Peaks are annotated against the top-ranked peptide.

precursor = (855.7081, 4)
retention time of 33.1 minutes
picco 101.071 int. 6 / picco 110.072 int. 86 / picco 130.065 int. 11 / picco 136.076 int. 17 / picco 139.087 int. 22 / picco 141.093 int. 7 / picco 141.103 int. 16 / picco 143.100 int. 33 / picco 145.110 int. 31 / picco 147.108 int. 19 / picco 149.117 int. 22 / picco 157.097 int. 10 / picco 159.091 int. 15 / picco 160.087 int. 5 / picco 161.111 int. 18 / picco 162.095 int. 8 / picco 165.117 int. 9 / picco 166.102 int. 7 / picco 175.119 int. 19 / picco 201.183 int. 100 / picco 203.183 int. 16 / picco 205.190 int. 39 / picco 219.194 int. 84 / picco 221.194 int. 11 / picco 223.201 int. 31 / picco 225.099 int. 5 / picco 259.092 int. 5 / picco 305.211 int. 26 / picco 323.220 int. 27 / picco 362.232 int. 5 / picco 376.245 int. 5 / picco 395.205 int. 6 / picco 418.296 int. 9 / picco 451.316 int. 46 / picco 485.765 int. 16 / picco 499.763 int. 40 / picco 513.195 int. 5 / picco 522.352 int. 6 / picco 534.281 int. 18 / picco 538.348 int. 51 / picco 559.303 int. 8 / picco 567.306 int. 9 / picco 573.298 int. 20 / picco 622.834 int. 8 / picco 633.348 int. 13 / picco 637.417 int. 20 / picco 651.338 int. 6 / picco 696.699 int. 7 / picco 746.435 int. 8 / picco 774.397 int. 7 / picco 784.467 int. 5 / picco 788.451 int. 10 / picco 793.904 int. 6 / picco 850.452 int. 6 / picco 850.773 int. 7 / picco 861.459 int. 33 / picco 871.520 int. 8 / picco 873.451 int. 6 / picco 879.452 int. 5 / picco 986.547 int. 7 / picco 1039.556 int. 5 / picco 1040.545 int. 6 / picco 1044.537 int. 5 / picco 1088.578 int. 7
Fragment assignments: y1 +K[+304.2054] at 451.316; y2 +S at 538.348; y3 +V at 637.417; y5 +SF at 871.520; y6 +D at 986.547; y14(2+) at 1088.578; b1 +[+304.2054]-G at 362.232; b3 +GD at 534.281; b4 +V at 633.348; b5 +I at 746.435; b6 +D at 861.459; b7(2+) +H at 499.763; b8(2+) +F at 573.298; b9(2+) +V at 622.834; b10(2+) +G at 651.338; b16(3+) at 774.397; b19(3+) +LDS at 879.452; H immonium at 110.072; intact tag at 305.211
Peptide call: [+304.2054]-GGDVIDHFVGIK[+304.2054]DDDELDSFVSK[+304.2054]
Posterior probability: 0.99
Runners-up: none
PTMs: an iTRAQ 8-plex tag on the N-terminus, an iTRAQ 8-plex tag on K12 and an iTRAQ 8-plex tag on K23
Error: +0.2 ppm
Share of listed intensity explained: 37%
Order not shown by the fragments: G2-D3, I11-E16

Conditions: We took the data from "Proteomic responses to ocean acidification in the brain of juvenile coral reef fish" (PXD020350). The sample was taken from Acanthochromis polyacanthus. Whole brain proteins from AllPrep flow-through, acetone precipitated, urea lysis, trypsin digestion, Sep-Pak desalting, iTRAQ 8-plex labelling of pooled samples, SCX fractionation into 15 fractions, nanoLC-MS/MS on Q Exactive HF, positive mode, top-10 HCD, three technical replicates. Conditions of this sample: material: whole brain; time: juvenile, 5 weeks old; extract: protein, tryptic peptides, SCX fractionated; mixed channels: control and elevated CO2 (short-term, long-term, inter-generational) for sensitive and tolerant parental phenotypes. Proteins were proteolysed with trypsin. Data acquired on Q Exactive HF.